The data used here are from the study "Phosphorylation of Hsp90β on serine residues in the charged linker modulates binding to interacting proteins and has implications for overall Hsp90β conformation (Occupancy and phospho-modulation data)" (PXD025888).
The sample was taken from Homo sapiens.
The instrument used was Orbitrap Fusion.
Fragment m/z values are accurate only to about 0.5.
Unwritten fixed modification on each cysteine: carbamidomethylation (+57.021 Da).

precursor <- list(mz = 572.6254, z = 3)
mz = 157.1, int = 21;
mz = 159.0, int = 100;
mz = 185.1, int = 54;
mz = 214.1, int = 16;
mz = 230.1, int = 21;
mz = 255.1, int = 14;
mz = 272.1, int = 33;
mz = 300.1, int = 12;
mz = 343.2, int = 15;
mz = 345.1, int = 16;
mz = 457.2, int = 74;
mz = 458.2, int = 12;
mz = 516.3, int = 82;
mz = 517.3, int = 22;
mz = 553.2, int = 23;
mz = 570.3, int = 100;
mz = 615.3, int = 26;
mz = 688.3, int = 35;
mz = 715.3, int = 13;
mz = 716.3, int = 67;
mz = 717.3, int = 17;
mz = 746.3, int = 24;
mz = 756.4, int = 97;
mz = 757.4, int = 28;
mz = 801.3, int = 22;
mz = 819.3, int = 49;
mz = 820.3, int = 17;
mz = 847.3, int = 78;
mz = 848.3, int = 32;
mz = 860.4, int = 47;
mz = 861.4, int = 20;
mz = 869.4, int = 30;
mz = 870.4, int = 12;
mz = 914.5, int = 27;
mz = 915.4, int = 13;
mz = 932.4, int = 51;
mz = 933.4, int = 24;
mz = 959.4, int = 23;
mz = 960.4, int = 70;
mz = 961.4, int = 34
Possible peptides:
  R[Label:13C(6)15N(4)]PMSAYMLWLNASR[Label:13C(6)15N(4)]: 0.99
Calculated monoisotopic mass: 1714.8550 Da
Backbone bonds with an ion: 9 of 13
Protein match: FACT complex subunit SSRP1 (SSRP1, Q08945)
Location: 549-562
Organism: Homo sapiens
Neutral mass: 1714.854 Da
Residues the ladder does not order: R1-A5
Annotated peaks: W immonium 159.0, y5 570.3, y6 756.4, b7 847.3, y4 457.2, b8 960.4, b6 716.3, y1 185.1, b8+i 961.4, y2 272.1, b7+i 848.3, y7 869.4, y6+i 757.4, b5 553.2, b6+i 717.3, y3 343.2, y2-17 255.1, y4+i 458.2, y7+i 870.4